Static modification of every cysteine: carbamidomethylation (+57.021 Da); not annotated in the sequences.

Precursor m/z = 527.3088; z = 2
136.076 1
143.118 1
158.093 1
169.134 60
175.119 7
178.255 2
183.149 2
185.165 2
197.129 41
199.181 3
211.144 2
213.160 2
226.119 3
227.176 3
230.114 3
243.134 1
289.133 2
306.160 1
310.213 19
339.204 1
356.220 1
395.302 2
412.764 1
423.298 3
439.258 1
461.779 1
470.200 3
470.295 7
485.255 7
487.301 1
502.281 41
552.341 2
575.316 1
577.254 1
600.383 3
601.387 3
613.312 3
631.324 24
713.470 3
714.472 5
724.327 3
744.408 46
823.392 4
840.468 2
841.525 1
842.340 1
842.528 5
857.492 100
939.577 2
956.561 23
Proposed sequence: PVLLEPVMR, 99%
Mods: none; Calculated mass: 1052.6052 Da; Precursor mass error: -2.1 ppm; Intensity explained: 86%; Bonds covered: 7 of 8; Cleavage: one end was not made by the enzyme; Residues whose order the peaks leave open: P6-V7
Peaks accounted for:
y1-NH3: 158.093
a2: 169.134
y1: 175.119
VL-CO internal: 185.165
b2: 197.129
LL-CO internal: 199.181
VL internal: 213.160
LL internal: 227.176
y4-NH3²⁺: 243.134
y2-NH3: 289.133
y2: 306.160
b3: 310.213
LLE internal: 356.220
a4: 395.302
b4: 423.298
LEPV internal: 439.258
y4-NH3: 485.255
y4: 502.281
b5: 552.341
y5-H2O: 613.312
y5: 631.324
y6: 744.408
y7-NH3: 840.468
y7: 857.492
y8: 956.561

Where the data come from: Taxon: Moorella thermoacetica ATCC 39073. Conditions of this sample: strain: ATCC 39073. The digest was prepared with trypsin. Spectra from Orbitrap Fusion Lumos, fragmentation method HCD.